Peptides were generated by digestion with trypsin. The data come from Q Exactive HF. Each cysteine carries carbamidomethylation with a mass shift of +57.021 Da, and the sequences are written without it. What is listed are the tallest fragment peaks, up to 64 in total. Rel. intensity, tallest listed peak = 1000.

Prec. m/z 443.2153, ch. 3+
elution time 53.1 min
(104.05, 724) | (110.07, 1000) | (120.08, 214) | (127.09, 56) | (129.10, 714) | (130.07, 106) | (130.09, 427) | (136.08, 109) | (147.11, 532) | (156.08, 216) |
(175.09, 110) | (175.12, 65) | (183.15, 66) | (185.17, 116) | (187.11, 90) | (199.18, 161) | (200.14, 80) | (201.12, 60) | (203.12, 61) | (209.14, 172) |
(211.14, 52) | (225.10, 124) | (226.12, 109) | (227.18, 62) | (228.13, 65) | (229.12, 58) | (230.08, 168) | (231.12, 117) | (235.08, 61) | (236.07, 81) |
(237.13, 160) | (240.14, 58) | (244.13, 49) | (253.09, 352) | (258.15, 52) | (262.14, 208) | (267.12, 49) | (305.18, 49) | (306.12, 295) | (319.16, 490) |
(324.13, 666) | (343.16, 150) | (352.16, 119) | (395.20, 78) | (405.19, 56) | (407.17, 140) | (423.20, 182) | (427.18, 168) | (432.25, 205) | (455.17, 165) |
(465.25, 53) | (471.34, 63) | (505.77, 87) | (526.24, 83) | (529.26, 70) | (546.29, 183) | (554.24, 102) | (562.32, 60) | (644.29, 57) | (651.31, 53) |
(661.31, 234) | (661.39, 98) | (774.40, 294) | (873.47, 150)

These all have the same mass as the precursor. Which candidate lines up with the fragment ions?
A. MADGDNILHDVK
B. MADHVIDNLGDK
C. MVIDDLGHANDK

Best fit: B
b and y ions that find a matching peak: 2 for A, 11 for B and 3 for C.

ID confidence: 0.99
Peak labels: immonium M (104.05), immonium H (110.07), y1-18 (129.10), y1-17 (130.09), y1 (147.11), a2 (175.09), int(NL-28) (200.14), int(ID-28) (201.12), int(HV-28) (209.14), int(DH-28) (225.10), int(NL) (228.13), int(ID) (229.12), int(DN) (230.08), int(HV) (237.13), y2-18 (244.13), int(DH) (253.09), y2 (262.14), y3 (319.16), int(ADH) (324.13), int(IDN) (343.16), int(DHV) (352.16), int(ADHV) (423.20), a4 (427.18), y4 (432.25), b4 (455.17), int(DHVI) (465.25), y9^2 (505.77), a5 (526.24), y5-17 (529.26), y5 (546.29), b5 (554.24), y6-17 (644.29), y6 (661.31), y7 (774.40), y8 (873.47)